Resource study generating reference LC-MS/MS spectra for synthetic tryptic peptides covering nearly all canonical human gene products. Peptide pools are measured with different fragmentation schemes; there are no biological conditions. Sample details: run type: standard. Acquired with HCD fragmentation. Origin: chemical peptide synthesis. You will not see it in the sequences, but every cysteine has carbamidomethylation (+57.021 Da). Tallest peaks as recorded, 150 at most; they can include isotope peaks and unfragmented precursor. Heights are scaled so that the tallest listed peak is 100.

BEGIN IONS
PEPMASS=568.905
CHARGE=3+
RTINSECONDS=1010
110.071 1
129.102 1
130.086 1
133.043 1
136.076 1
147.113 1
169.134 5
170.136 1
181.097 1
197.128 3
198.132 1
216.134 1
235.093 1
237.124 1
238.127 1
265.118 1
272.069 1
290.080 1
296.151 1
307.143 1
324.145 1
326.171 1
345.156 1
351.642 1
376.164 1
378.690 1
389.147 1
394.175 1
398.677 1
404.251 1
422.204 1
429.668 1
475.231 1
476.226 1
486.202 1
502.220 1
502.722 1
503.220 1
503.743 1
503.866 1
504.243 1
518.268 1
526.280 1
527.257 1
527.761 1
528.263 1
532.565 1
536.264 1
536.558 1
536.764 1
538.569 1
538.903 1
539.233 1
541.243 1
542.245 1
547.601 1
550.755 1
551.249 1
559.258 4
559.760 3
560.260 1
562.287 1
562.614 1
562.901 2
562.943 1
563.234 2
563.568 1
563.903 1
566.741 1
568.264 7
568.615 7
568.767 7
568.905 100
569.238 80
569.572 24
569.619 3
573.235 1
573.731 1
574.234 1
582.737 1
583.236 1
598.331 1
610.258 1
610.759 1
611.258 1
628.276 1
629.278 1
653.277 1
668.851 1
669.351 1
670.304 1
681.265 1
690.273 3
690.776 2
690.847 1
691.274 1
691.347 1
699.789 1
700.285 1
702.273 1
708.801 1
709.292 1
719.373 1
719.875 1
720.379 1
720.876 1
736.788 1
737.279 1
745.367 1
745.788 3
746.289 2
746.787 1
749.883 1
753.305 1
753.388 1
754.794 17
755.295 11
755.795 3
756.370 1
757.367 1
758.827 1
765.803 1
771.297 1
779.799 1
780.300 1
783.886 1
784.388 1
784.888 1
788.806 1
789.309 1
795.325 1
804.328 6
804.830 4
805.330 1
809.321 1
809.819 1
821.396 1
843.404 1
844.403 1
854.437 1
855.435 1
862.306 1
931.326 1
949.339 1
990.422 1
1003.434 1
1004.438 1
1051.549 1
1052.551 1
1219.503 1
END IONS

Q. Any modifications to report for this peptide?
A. None.

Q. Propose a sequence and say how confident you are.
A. PVECSECSKSFSCK (0.99)

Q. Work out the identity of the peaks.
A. y1-H2O (129.102), y1-NH3 (130.086), Imm-C(cam) (133.043), y1 (147.113), a2 (169.134), a2 13C (170.136), b2 (197.128), b2 13C (198.132), int SK (216.134), int EC-H2O (272.069), int EC (290.080), y2 (307.143), b3 (326.171), y3-H2O (376.164), y6^2+ (378.690), int VEC (389.147), y3 (394.175), y7^2+ (422.204), b4 (486.202), y8^2+ (502.220), y8^2+ 13C (502.722), y8^2+ 13C2 (503.220), y13^3+ (536.558), y4 (541.243), precursor-H2O^3+ (562.901), precursor-H2O^3+ 13C (563.234), precursor-H2O^3+ 13C2 (563.568), precursor-H2O^3+ 13C3 (563.903), y9^2+ (566.741), precursor^3+ (568.905), precursor^3+ 13C (569.238), precursor^3+ 13C2 (569.572), b5 (573.235), b5 13C (574.234), b10^2+ (582.737), b10^2+ 13C (583.236), y10^2+ (610.258), y10^2+ 13C (610.759), y10^2+ 13C2 (611.258), y5 (628.276), y5 13C (629.278), y11-H2O^2+ (681.265), y11^2+ (690.273), y11^2+ 13C (690.776), y11^2+ 13C2 (691.274), b12^2+ (699.789), b12^2+ 13C (700.285), b6 (702.273), y12-H2O^2+ (745.788), y12-H2O^2+ 13C (746.289), y12-H2O^2+ 13C2 (746.787), y12^2+ (754.794), y12^2+ 13C (755.295), y12^2+ 13C2 (755.795), y6 (756.370), y6 13C (757.367), b13^2+ (779.799), b13^2+ 13C (780.300), y13-H2O^2+ (795.325), y13^2+ (804.328), y13^2+ 13C (804.830), y13^2+ 13C2 (805.330), y7 (843.404), y7 13C (844.403), b7 (862.306), b8-H2O (931.326), b8 (949.339), y8 (1003.434), y8 13C (1004.438), y10 (1219.503)